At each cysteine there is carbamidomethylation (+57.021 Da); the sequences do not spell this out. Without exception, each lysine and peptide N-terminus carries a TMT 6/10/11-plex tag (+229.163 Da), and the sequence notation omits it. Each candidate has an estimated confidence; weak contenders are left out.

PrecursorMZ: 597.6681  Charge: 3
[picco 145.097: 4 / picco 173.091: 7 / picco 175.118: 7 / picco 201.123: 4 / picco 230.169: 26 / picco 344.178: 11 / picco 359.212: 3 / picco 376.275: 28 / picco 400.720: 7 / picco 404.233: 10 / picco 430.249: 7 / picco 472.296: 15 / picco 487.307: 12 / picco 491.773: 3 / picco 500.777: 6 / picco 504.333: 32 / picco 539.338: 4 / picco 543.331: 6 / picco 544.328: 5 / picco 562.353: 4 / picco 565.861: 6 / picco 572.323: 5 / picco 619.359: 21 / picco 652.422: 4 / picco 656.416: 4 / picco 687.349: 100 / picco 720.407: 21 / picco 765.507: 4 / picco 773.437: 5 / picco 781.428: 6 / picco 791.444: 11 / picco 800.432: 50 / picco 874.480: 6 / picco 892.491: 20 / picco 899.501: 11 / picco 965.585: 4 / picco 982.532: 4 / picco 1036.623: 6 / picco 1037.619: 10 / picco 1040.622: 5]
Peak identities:
| m/z | ion |
|---|---|
| 145.10 | internal TA-CO |
| 173.09 | internal TA |
| 201.12 | internal VT |
| 230.17 | whole tag |
| 376.28 | y_1+ |
| 404.23 | b_2+ |
| 487.31 | y_2-NH3+ |
| 504.33 | y_2+ |
| 544.33 | a_4+ |
| 572.32 | b_4+ |
| 619.36 | y_3+ |
| 687.35 | b_5+ |
| 720.41 | y_4+ |
| 773.44 | y_5-H2O+ |
| 791.44 | y_5+ |
| 800.43 | b_6+ |
| 874.48 | y_6-H2O+ |
| 892.49 | y_6+ |
| 899.50 | b_7+ |
| 982.53 | b_8-H2O+ |
Hits:
#1 SSPADLVTATDQK | 0.99
Formula: C71[13C]8H133N17[15N]2O27
Cleavages seen: 10 of 12
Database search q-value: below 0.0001
Protein: Inositol-1-monophosphatase (IMPA1, A0ABI7W7E2)
Position in protein: 77-89
Order not fixed by the main ion series: S1-S2, P3-A4

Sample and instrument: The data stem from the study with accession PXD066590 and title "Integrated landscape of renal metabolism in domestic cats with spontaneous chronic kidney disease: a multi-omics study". Sampled organism(s): Felis catus. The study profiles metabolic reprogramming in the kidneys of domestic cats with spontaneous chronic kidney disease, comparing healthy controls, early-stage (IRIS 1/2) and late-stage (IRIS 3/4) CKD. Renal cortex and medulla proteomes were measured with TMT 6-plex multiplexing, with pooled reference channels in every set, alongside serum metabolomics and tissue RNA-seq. Sample conditions: material: kidney cortex. Digestion of the proteins employed trypsin. Data were collected on Orbitrap Fusion Lumos.